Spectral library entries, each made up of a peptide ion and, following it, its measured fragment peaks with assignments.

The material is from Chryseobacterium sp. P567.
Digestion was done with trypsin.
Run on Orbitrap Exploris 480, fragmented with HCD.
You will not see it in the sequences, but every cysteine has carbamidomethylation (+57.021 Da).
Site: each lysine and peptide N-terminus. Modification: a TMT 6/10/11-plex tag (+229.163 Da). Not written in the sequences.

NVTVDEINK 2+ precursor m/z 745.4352
148.0839 4
173.1495 3
175.1559 5
176.1595 7
188.1595 8
202.0775 18
230.1700 100 whole tag
247.1962 4
273.2126 4
313.2433 3
316.2180 9 a1
330.2701 3
344.2129 59 b1
345.1960 10
376.2755 37 y1
415.2865 26 a2
443.2815 40 b2
458.2813 4
473.2911 5 y2-NH3
490.3185 34 y2
500.3039 4
516.3338 3 a3
526.3176 4 b3-H2O
539.3379 8
544.3286 35 b3
572.3234 5
603.4020 23 y3
615.4036 6 a4
625.3878 5 b4-H2O
632.3083 15
643.3972 20 b4
659.3546 4
668.3811 5
714.4372 5 y4-H2O
717.3962 6
723.4224 9
732.4448 47 y4
736.4323 16 precursor-H2O(2+)
736.9236 39 precursor-NH3(2+)
758.4233 56 b5
822.4150 3
831.4420 3
847.4703 34 y5
859.4705 6 a6
887.4652 36 b6
918.4723 4
946.5401 20 y6
951.4598 8
972.5579 3 a7
1000.5500 23 b7
1032.5195 5
1047.5868 41 y7
1114.6011 12 b8
1115.5812 9
1132.6055 9
1145.6001 4
1146.6547 19 y8
1243.6777 3
1260.7006 15
1314.7145 10
1315.7140 11
1331.7349 29
1332.7366 74
1335.7423 21
Assignment confidence: 99%

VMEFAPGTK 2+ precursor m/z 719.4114
142.3007 2
173.1497 2
175.1560 3
176.1596 4
186.1527 1
188.1594 3
202.0777 18
230.1701 63 whole tag
261.0906 2 int ME
301.2436 24 a1
313.2431 1
328.2545 1
329.2386 42 b1
376.2758 18 y1
408.1584 1 int MEF
428.3068 3
432.2852 3 a2
460.2792 17 b2
473.2719 3
474.2731 5
477.2782 2
477.3230 6 y2
534.3452 6 y3
561.3265 9 a3
562.3754 6
587.3716 1
589.3217 38 b3
591.3713 2
613.3864 3 y4-H2O
620.3586 2
630.3950 2
631.3974 100 y4
631.4489 1
648.3910 1
677.4008 2
684.4268 1 y5-H2O
697.4016 3
702.4347 26 y5
708.3948 9 a4
710.4068 8 precursor-H2O(2+)
735.3964 1
736.3894 41 b4
779.4310 8 a5
807.4258 48 b5
847.5089 3
849.5016 15 y6
876.5010 4
904.4760 1 b6
960.5336 2 y7-H2O
961.5051 3 b7
963.5333 1
978.5442 10 y7
1010.5700 4
1062.5433 3 b8
1080.5598 2
1109.5841 23 y8
1208.6567 7
1261.6847 1
1262.6804 3
1265.6791 1
1279.6930 13
1280.6927 33
1283.7008 12
Assignment confidence: 99%

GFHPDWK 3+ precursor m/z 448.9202
110.0710 81 imm H
115.0864 2
120.0806 13 imm F
136.0757 3
141.1022 4
147.1127 35
159.0915 15 imm W
167.0814 2
176.1594 2
185.0919 23 int PD-CO
202.0776 17
213.0868 35 int PD
230.1700 39 whole tag
240.1343 8
241.1180 2
258.1447 17
259.1960 3 a1
272.1656 27
276.1551 5
286.1632 9 b3(2+)
287.1915 24 b1
294.6808 2
304.2182 3
315.2593 9
330.2702 2
343.2540 26
356.2105 2
376.2756 51 y1
378.7166 3 y4-H2O(2+)
387.7211 18 y4(2+)
392.2032 17 b5(2+)
399.1658 2 int PDW
405.2292 2
406.2649 48 a2
407.1955 2
433.2559 2
434.2599 96 b2
439.7538 5
462.3283 5
471.2453 2
490.3225 73
527.3278 3
543.3237 64 a3
554.2638 2
561.3531 3
562.3547 100 y2
570.3164 2
571.3188 66 b3
593.3677 10
594.3141 2
617.3097 2
621.3626 52
659.3735 4 y3-H2O
660.3626 2
676.3798 3
677.3814 78 y3
687.3670 3
722.4101 14
739.3787 3
750.4046 34
767.4331 4
768.4176 7
774.4341 22 y4
783.3980 6 b5
Assignment confidence: 99%

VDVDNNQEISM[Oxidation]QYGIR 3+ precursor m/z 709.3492
110.0712 13
132.0767 7
136.0757 23 imm Y
171.0766 8
175.1190 38 y1
202.0778 78
212.0672 9
230.0776 8 int DN
230.1702 51 whole tag
249.1683 9
258.1088 10 int QE
327.0935 13
329.2389 16 b1
345.1979 10
345.2251 35 y3
376.2758 33
416.2703 7 a2
433.2974 30
434.7227 9
435.2144 22
438.1263 8
443.2642 17
443.7280 24
444.2659 100 b2
447.3138 10
499.2438 12
507.7564 13
508.2894 28 y4
515.3397 8 a3
543.3345 82 b3
555.2526 10
563.7643 11
572.2803 10
574.3032 15
575.3051 21
591.3654 11
594.3809 12
619.3207 11 y5-NH3
636.3466 33 y5
656.3957 8
658.3613 89 b4
692.3723 8
719.3838 18 y6-CH4SO
744.4107 8 a5
754.3956 7 b5-H2O
772.4033 57 b5
775.4855 7
783.3815 13 y6
806.4148 92 y7-CH4SO
858.4480 10 a6
869.4222 9 b6-NH3
870.4128 63 y7
886.4438 31 b6
919.4988 70 y8-CH4SO
983.4974 34 y8
986.5159 7 a7
1005.5190 16
1014.5068 14 b7
1048.5420 39 y9-CH4SO
1098.5345 7
1112.5382 16 y9
1126.5173 12 b8-NH3
1143.5488 28 b8
1176.6058 7 y10-CH4SO
Assignment confidence: 99%

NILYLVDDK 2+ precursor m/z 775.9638
110.0709 5
120.0805 12
136.0754 12 imm Y
159.0915 3
175.1187 5
175.1564 8
188.1596 7
202.0774 84
202.0891 4
230.1698 100 whole tag
248.1806 4
313.2437 4
315.2580 6
316.2175 12 a1
343.2542 8
344.2126 57 b1
345.1968 5
360.1546 4
376.2751 84 y1
417.1325 3
429.3020 27 a2
457.2964 57 b2
457.3347 4
458.2802 7
489.3596 4
491.3019 45 y2
491.3441 4
501.2873 4
505.3192 4
542.3862 7 a3
570.3801 52 b3
572.3235 4
606.3285 23 y3
652.3875 5
676.3745 4
685.4092 5
686.3975 5
705.3907 26 y4
706.4044 4
732.4483 4
733.4442 43 b4
766.9557 7 precursor-H2O(2+)
767.4463 16 precursor-NH3(2+)
786.4562 4
818.4734 28 y5
846.5268 28 b5
945.5931 21 b6
981.5419 40 y6
1050.6445 4
1060.6271 21 b7
1061.6135 4
1094.6268 26 y7
1164.6416 5
1175.6493 17 b8
1193.6531 4
1207.7228 11
1321.7477 11
1375.7744 4
1376.7493 4
1377.7666 4
1378.7622 4
1392.7816 22
1393.7876 53
1396.7930 17
Assignment confidence: 99%

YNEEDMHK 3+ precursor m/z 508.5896
110.0709 81 imm H
120.0805 3
136.0755 4 imm Y
156.0765 6
166.0607 3
169.0966 3
173.1493 2
175.1187 3
193.0964 2
202.0774 10
227.0657 2 int ED-H2O
230.1698 42 whole tag
232.1402 4
241.1115 3 int MH-CO
245.0765 2 int ED
248.1650 3
248.1804 2
252.0793 2
256.6692 3
257.1706 76 y2(2+)
262.1493 4
269.1064 9 int MH
322.6907 19 y3(2+)
328.6656 2
343.2531 3
359.2149 2
365.2375 3 a1
375.2713 3
376.2752 88 y1
380.2043 4 y4(2+)
386.2594 2
393.2330 11 b1
474.2939 3
495.2616 2
495.3233 2 y2-H2O
502.5855 5 precursor-H2O(3+)
512.3289 2
513.3337 51 y2
559.2850 2
559.7836 4
566.2692 2 y7(2+)
583.7526 3
608.3239 9 a3
619.2928 2 b3-NH3
636.3178 28 b3
644.3729 9 y3
683.8173 2
684.8192 3
685.3235 3
737.3643 5 a4
748.3314 2 b4-NH3
759.4008 7 y4
765.3595 14 b4
774.4175 5
782.3852 2
808.4010 6
862.3746 4 b5-H2O
863.3641 4 b5-NH3
879.3888 3
880.3859 100 b5
888.4464 2 y5
905.4191 2
983.4340 4 a6
1011.4264 16 b6
Assignment confidence: 99%